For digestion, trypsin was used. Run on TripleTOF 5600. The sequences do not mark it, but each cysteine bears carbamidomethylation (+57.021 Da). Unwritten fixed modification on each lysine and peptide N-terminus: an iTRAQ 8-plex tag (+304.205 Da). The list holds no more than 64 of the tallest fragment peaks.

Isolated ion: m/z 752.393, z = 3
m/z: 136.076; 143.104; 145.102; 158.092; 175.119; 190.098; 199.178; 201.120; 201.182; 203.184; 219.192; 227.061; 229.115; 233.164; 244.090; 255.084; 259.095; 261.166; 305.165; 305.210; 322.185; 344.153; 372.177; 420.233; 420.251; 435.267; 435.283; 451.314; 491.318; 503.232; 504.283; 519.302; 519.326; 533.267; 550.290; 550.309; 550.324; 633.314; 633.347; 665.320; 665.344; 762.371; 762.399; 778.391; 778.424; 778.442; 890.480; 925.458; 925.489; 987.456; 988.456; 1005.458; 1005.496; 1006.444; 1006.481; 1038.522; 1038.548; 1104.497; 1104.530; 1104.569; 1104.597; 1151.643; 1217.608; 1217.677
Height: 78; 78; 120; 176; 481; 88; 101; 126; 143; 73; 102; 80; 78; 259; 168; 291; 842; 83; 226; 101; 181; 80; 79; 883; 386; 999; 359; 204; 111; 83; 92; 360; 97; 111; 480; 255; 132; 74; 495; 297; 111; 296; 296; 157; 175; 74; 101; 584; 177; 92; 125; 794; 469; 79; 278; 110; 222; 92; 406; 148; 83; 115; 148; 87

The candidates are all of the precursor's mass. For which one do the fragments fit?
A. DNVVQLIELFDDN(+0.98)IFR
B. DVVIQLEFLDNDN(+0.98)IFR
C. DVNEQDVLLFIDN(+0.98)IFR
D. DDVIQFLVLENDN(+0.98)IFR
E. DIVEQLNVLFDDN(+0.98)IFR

Answer: C
Matched b and y fragment ions: 8 for A, 7 for B, 16 for C, 6 for D and 6 for E.

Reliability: 99%
Peak labels: y3 at 435.267, b1 at 420.233, b3 at 633.347, y1 at 175.119, y4 at 550.290, b6 at 1005.496, b7 at 1104.530, b2 at 519.302, y5 at 665.320, b4 at 762.399, y2-NH3 at 305.165, y8 at 1038.548, y2 at 322.185, y7 at 925.489, y1-NH3 at 158.092, y6 at 778.424, int(NE) at 244.090, b8 at 1217.608, int(ID-CO) at 201.120, b6-NH3 at 988.456, y9 at 1151.643, y4-NH3 at 533.267, a2 at 491.318, whole tag at 305.210, b6-H2O at 987.456, int(ID) at 229.115